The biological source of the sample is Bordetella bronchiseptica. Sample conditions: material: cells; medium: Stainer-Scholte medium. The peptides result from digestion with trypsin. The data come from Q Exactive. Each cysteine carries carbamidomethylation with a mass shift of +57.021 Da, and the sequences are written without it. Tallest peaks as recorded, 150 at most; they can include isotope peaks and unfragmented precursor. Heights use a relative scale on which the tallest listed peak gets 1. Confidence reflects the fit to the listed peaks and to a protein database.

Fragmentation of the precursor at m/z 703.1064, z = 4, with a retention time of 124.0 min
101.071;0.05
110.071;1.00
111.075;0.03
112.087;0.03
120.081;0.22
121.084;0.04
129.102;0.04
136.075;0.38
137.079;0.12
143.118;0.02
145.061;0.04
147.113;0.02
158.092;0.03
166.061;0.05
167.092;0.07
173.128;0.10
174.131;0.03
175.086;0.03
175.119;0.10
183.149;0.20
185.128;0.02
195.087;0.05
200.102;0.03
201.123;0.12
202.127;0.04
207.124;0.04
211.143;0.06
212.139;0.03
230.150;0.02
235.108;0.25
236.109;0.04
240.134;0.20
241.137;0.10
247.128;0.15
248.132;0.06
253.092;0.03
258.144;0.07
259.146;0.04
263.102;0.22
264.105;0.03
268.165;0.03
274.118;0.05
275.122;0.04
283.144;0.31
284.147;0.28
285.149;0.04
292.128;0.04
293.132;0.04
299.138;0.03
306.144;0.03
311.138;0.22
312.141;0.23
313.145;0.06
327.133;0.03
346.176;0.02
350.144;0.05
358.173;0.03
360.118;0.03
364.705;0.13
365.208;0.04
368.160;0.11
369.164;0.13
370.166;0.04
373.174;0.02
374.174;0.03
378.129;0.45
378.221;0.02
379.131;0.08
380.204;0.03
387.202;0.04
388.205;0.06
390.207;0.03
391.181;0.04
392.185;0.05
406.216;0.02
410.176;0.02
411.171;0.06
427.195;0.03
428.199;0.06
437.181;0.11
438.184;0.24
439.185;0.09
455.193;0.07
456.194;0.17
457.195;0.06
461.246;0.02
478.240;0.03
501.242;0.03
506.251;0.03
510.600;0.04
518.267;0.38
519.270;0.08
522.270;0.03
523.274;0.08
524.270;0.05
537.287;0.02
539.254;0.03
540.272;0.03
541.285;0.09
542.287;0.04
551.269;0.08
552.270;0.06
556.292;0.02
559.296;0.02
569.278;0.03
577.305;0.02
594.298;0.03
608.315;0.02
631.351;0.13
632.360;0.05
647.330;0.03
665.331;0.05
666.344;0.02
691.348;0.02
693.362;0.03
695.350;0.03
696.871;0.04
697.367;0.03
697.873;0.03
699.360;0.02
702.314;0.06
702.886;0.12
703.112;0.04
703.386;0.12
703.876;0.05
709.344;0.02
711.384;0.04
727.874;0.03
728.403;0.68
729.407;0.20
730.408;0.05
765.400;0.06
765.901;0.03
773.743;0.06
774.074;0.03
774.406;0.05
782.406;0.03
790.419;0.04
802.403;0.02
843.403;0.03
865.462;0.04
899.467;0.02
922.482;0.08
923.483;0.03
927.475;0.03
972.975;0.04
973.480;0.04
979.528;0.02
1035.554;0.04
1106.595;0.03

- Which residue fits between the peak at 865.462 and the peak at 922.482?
  Measured gap 57.020 versus residue mass 57.021: a match to glycine (G).

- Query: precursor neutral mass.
  Subtract 1.00728 from the m/z and multiply the result by 4: 2808.396 Da.

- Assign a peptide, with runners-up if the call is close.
  DFDLPHDKVNVHGGATALGHPIGASGAR, probability 99%

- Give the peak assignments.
  y1 175.12, y4 390.21, y5 461.25, y6 518.27, y7 631.35, y8 728.40, y8++ 364.71, y9 865.46, y10 922.48, y12 1106.60, y16++ 696.87, y17++ 765.40, y17+++ 510.60, y24+++ 773.74, b2 263.10, b3 378.13, b12++ 709.34, b19++ 972.98, y1-NH3 158.09, y6-NH3 501.24, y8-NH3 711.38, b3-H2O 360.12, b16-H2O++ 843.40, a2 235.11, precursor++++ 703.11, int. SG 145.06, int. HG-CO 167.09, int. LP-CO 183.15, int. AL 185.13, int. HG 195.09, int. LP 211.14, int. HD 253.09, int. PIG 268.17, int. PHD 350.14, int. PHDK 478.24, int. PHDKV 577.31, int. PHDKVN 691.35, immonium H 110.07, immonium R-NH3 112.09, immonium F 120.08, immonium H 13C 111.08, immonium F 13C 121.08, a2 13C 236.11, b2 13C 264.11, y8++ 13C 365.21, b3 13C 379.13, y6 13C 519.27, y7 13C 632.36, y16++ 13C 697.37, y16++ 13C2 697.87, y8 13C 729.41, y8 13C2 730.41, y17++ 13C 765.90, y24+++ 13C 774.07, y24+++ 13C2 774.41, y10 13C 923.48, b19++ 13C 973.48

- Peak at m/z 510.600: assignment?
  The m/z 510.600 peak is y17+++, meaning the last 17 residues (HGGATALGHPIGASGAR), charge 3+.